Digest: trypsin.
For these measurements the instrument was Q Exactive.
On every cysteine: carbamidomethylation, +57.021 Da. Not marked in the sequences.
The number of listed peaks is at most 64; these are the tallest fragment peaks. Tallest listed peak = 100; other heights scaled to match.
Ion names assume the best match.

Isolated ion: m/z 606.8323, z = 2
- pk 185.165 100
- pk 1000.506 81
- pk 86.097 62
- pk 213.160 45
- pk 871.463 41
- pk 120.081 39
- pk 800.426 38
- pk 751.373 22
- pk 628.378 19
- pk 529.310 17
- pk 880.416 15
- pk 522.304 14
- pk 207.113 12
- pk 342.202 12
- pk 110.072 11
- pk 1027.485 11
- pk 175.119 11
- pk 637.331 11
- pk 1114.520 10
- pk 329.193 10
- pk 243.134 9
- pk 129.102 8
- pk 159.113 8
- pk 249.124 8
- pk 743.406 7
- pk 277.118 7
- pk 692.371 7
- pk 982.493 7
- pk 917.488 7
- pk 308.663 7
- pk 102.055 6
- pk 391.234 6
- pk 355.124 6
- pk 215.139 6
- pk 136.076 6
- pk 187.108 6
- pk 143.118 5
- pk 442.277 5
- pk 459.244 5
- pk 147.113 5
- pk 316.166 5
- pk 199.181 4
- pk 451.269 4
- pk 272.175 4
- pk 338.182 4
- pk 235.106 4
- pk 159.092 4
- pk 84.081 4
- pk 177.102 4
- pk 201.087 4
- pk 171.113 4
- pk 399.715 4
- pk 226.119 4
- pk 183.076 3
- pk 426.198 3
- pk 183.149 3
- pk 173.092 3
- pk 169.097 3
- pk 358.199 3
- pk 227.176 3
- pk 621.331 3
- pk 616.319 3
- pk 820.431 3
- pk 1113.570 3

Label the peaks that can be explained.
y1 +R = 175.119, y2 +P = 272.175, y3 +G = 329.193, y4 +L = 442.277, y5 +S = 529.310, y6 +V = 628.378, y7 +D = 743.406, y8 +G = 800.426, y9 +A = 871.463, y10 +E = 1000.506, b2 +VI = 213.160, b3 +E = 342.202, y10-H2O = 982.493, a2 = 185.165, int LG-CO = 143.118, int VS-CO = 159.113, int VS-H2O = 169.097, int LG = 171.113, int EA-CO = 173.092, int EA-H2O = 183.076, int VS = 187.108, int EA = 201.087, int IE-CO = 215.139, int IE = 243.134, Imm-L/I = 86.097, Imm-E = 102.055

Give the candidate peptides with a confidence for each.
{"VIEAGDVSLGPR": "near certain, 99%"}
Likely co-fragmented peptide: HLVHEVTSPQAFEGLR (3+, m/z 607.32): b5 = 616.319, y6 = 692.371, y7 = 820.431, y8 = 917.488